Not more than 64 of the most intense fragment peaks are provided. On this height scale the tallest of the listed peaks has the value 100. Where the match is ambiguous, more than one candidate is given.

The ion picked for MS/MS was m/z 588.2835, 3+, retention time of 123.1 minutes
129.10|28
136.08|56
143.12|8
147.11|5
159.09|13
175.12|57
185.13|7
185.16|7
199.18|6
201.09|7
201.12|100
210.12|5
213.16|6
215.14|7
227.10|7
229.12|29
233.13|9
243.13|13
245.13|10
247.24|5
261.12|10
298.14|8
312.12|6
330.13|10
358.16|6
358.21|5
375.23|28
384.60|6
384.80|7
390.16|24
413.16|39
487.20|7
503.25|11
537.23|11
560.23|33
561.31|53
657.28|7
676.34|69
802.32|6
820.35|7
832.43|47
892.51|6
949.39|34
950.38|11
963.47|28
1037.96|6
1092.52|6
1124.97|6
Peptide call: DLEEALEMGVDWSLR
Estimated confidence: high, 99%
Modified residues: none
Explained intensity: 56%
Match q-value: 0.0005
Taxon: Homo sapiens
Observed mass: 1761.829 Da
Labelled peaks: 159.09 -> immonium W | 175.12 -> y1+ | 185.13 -> internal-AL | 201.09 -> internal-EA | 201.12 -> a2+ | 215.14 -> internal-LE-CO | 229.12 -> b2+ | 243.13 -> internal-LE | 312.12 -> internal-EEA-H2O | 330.13 -> internal-EEA | 358.16 -> b3+ | 358.21 -> y3-NH3+ | 375.23 -> y3+ | 487.20 -> b4+ | 561.31 -> y4+ | 676.34 -> y5+ | 832.43 -> y7+ | 963.47 -> y8+ | 1092.52 -> y9+

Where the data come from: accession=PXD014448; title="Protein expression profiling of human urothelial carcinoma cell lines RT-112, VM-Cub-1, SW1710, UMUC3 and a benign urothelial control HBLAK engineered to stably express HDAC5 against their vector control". Sample origin: Homo sapiens. Sample conditions: strain: VM-CUB-1; material: cultured cells; genotype: empty vector control; health: urothelial carcinoma; medium: DMEM GlutaMAX with 10% fetal calf serum. Protease: trypsin. Instrument and fragmentation method: Q Exactive, HCD.